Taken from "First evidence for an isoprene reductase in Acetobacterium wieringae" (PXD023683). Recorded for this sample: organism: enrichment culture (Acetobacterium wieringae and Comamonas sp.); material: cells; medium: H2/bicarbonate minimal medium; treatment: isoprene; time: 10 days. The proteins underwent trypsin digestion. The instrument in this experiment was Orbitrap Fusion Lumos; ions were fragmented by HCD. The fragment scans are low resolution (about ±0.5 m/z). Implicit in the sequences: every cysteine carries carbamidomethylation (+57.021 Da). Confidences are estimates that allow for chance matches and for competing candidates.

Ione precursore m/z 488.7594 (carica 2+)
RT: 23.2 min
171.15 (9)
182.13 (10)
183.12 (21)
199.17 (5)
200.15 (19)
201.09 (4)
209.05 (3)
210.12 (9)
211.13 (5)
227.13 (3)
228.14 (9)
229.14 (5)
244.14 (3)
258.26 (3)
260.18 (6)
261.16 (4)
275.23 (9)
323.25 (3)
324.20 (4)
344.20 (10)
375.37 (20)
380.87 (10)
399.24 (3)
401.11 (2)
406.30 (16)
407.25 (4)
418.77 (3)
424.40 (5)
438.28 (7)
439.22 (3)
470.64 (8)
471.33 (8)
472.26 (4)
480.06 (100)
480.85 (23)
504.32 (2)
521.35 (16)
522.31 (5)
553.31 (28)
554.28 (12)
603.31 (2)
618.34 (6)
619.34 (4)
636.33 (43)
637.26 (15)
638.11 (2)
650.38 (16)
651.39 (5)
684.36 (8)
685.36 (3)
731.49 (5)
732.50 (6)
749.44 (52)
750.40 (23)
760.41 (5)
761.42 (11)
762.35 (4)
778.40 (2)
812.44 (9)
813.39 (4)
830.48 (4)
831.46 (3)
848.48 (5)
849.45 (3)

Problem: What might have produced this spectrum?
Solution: VVQPEYNK [very high, 98%]

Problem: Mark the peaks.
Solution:
a2: 171.15
b2: 199.17
y2-NH3: 244.14
y6-H2O(2+): 380.87
b4-H2O or y3-H2O: 406.30
prec-H2O(2+): 480.06
y4 or b5: 553.31
y5: 650.38
y5 M+1: 651.39
y6-H2O: 760.41
y6-NH3: 761.42
y6-NH3 M+1: 762.35
y6: 778.40
b7-H2O: 812.44
b7: 830.48

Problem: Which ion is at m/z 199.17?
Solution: m/z 199.17 = b2; the first 2 residues (VV), charge 1+.